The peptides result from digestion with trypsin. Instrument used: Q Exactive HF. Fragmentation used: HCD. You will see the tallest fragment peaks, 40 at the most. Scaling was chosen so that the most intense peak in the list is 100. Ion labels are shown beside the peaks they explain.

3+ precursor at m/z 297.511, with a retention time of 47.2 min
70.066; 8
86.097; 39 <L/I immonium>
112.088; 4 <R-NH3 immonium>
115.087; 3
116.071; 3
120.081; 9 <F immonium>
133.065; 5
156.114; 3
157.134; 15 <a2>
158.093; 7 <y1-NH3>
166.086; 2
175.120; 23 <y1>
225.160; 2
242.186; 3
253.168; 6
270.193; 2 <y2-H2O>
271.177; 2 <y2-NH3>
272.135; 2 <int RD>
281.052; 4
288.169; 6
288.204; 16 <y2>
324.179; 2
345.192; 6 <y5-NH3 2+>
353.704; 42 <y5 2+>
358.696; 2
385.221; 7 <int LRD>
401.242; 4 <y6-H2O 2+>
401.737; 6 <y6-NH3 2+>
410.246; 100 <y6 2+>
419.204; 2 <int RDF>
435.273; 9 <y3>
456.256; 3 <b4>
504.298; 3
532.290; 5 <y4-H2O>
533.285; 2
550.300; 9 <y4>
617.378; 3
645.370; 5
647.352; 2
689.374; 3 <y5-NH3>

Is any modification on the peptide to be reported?
The answer is no.

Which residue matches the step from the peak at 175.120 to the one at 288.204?
The step is 113.084; leucine or isoleucine (L/I) has residue mass 113.084 and matches it.

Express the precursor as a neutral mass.
889.511 Da, calculated as (m/z − 1.00728) × 3.

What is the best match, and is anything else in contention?
ALRDFLR
Confidence: 99%